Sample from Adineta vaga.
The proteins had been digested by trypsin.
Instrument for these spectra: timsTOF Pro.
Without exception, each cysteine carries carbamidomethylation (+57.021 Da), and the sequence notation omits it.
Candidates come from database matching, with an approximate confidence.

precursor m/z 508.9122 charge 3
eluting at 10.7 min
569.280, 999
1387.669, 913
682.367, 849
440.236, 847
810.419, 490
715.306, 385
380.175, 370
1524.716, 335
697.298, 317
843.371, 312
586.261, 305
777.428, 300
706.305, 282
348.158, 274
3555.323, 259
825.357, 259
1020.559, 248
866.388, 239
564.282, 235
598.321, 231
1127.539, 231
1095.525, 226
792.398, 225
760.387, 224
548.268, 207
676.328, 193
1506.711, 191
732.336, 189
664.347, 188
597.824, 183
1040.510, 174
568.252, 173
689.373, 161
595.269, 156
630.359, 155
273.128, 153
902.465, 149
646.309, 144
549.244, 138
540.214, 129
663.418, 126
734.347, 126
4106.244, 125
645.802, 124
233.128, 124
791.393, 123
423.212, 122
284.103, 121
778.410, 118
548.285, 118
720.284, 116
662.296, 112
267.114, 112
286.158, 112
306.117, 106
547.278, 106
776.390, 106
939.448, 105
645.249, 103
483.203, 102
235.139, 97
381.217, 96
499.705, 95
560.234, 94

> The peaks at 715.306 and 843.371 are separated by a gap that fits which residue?
Peak-to-peak difference 128.065; matches glutamine (Q), residue mass 128.059.

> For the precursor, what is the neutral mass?
Applying (m/z − 1.00728) × 3 yields 1523.715 Da.

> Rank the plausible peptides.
{"HPYSTEQLEHQR": 0.99}

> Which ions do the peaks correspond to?
440.236 (y3), 569.280 (y4), 682.367 (y5), 810.419 (y6), 939.448 (y7), 1040.510 (y8), 1127.539 (y9), 564.282 (y9 2+), 645.802 (y10 2+), 1387.669 (y11), 586.261 (b5), 715.306 (b6), 843.371 (b7), 423.212 (y3-NH3), 664.347 (y5-H2O), 792.398 (y6-H2O), 380.175 (b3-H2O), 568.252 (b5-H2O), 697.298 (b6-H2O), 825.357 (b7-H2O), 1524.716 (precursor), 348.158 (internal-PYS), 706.305 (internal-PYSTEQ), 646.309 (y10 2+ iso1)

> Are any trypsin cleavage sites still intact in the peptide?
No missed cleavages.